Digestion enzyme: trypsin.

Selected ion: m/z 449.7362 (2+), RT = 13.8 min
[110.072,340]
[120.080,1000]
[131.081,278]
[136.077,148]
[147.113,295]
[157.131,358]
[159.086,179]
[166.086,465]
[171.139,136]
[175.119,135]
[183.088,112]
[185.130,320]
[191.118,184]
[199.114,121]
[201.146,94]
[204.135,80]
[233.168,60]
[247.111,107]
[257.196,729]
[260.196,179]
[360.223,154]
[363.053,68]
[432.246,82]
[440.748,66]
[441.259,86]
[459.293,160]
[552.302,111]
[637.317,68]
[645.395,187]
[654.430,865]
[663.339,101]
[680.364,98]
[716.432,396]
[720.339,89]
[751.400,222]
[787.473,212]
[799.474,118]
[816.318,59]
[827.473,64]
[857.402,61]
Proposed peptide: FAQYELK 0.99
Mods: none
Formula: C43H63N9O12
Explained intensity: 27%
Bonds covered: 5 of 6
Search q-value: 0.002
Observed mass: 897.458 Da
Ion assignments: 147.113 [y1]; 260.196 [y2]; 552.302 [y4]; 680.364 [y5]; 751.400 [y6]; 663.339 [y5-17]; 191.118 [a2]; 120.080 [immonium F]; 136.077 [immonium Y]